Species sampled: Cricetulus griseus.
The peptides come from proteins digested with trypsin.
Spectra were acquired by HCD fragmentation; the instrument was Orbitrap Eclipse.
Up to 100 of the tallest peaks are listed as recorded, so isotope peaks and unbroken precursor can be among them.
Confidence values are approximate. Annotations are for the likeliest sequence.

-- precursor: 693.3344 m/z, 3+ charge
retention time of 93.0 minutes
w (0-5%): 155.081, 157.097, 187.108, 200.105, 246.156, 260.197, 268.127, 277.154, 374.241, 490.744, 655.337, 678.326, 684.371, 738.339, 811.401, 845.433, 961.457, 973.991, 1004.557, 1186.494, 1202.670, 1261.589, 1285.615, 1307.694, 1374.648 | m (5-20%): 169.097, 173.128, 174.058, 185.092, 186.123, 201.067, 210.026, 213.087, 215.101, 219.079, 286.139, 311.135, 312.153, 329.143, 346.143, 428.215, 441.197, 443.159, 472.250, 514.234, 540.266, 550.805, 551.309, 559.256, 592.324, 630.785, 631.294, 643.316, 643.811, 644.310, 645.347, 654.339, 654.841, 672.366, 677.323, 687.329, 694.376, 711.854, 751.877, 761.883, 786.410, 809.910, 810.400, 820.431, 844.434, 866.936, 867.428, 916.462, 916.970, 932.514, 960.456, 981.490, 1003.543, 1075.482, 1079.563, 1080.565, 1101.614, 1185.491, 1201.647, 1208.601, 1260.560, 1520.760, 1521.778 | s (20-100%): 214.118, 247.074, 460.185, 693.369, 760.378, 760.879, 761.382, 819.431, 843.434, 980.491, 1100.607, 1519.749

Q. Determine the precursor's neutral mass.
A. It comes to 2076.981 Da, via (m/z − 1.00728) × 3.

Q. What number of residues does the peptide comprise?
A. Its length is 18 residues.

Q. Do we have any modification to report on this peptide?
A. No, none.

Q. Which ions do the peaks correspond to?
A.
* 155.081 = internal GP
* 185.092 = internal PD-28
* 186.123 = internal VN-28
* 187.108 = internal DV-28
* 213.087 = internal PD
* 214.118 = internal VN
* 215.101 = internal DV
* 219.079 = a2
* 247.074 = b2
* 260.197 = y2
* 312.153 = internal VPD
* 329.143 = internal DVN
* 346.143 = b3
* 374.241 = y3
* 428.215 = internal DVNV
* 441.197 = internal PDVE
* 443.159 = b4-17
* 460.185 = b4
* 490.744 = y8(2+)
* 540.266 = internal PDVEV
* 559.256 = b5
* 654.339 = y11(2+)
* 654.841 = y11(2+) 13C
* 655.337 = y11(2+) 13C2
* 677.323 = internal PDVEVH
* 678.326 = internal PDVEVH 13C
* 687.329 = precursor-18(3+)
* 711.854 = y12(2+)
* 760.378 = y13(2+)
* 760.879 = y13(2+) 13C
* 761.382 = y13(2+) 13C2
* 761.883 = y13(2+) 13C3
* 786.410 = y6
* 809.910 = y14(2+)
* 843.434 = y7
* 844.434 = y7 13C
* 845.433 = y7 13C2
* 866.936 = y15(2+)
* 916.462 = y16(2+)
* 916.970 = y16(2+) 13C
* 973.991 = y17(2+)
* 980.491 = y8
* 981.490 = y8 13C
* 1079.563 = y9
* 1080.565 = y9 13C
* 1208.601 = y10
* 1519.749 = y13
* 1520.760 = y13 13C

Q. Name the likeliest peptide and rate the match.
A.
1) MDVNVPDVEVHGPEWNLK	99%

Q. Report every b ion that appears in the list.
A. b2, b3, b4 and b5.

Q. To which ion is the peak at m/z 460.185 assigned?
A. The peak at m/z 460.185 belongs to b4, i.e. the first 4 residues (MDVN), charge 1+.

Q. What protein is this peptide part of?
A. Neuroblast differentiation-associated protein AHNAK isoform X20 (Ahnak, A0A9J7GVT0), residues 612 to 629 (other genes whose proteins hold it: 1).